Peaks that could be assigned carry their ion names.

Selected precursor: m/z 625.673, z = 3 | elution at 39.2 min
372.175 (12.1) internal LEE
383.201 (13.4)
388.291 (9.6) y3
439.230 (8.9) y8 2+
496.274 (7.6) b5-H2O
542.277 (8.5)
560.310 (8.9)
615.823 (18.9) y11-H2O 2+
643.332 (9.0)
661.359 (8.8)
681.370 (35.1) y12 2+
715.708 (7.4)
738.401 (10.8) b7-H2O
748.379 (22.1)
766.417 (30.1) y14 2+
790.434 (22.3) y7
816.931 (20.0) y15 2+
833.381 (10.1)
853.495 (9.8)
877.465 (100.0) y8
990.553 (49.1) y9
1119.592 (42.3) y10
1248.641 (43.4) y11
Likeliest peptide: ELTGLLEEISGSEELKK, probability 0.99
Formula: C81H139N19O31
Intensity explained: 81%
Cleavages seen: 9 of 16
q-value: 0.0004
Measured neutral mass: 1873.997 Da

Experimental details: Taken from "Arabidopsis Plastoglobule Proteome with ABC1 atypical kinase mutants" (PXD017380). In terms of species, the sample is from Arabidopsis thaliana. Recorded for this sample: strain: Col-0; time: 2.5 weeks growth; medium: soil, 16 hour photoperiod. Enzyme: trypsin. The peptides were measured on Q Exactive.